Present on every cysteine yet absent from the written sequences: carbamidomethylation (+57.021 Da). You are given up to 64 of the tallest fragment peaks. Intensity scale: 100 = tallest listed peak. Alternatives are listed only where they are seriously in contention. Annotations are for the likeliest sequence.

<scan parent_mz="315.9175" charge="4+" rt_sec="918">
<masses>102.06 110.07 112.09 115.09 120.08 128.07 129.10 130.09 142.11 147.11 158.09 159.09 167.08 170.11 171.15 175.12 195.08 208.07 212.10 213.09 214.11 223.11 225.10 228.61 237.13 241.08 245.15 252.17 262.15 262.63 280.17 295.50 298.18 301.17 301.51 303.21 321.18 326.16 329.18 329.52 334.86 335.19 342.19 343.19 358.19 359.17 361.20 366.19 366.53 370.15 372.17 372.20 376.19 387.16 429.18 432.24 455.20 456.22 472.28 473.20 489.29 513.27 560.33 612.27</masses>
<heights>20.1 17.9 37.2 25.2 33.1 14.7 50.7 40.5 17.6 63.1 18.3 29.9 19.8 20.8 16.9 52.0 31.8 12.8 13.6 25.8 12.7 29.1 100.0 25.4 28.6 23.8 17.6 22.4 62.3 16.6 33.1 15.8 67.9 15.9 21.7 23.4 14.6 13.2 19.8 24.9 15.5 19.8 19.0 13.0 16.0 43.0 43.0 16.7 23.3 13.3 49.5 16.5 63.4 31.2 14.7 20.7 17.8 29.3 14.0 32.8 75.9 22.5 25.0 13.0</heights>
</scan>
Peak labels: y(1) 147.11; y(2) 303.21; y(3) 489.29; y(3)++ 245.15; y(4) 560.33; y(7)+++ 301.17; y(8)+++ 334.86; y(1)-H2O 129.10; y(1)-NH3 130.09; b(2)-H2O 241.08; b(5)-H2O 612.27; a(1) 102.06; internal RNA 342.19; internal TRN 372.20; Imm-R-NH3 112.09; Imm-W 159.09
Rank 1: EETRNAAWRK (confidence 99%)
PTMs: none
Molecular formula: C53H85N19O17
Mass error: +3.0 ppm
Explained intensity: 27%

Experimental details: Sample origin: Homo sapiens. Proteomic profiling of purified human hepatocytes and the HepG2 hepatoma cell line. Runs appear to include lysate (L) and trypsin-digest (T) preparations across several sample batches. Experimental condition: method: Q Exactive, LC-MS/MS. Proteolytic enzyme: trypsin. Ion dissociation was performed by HCD.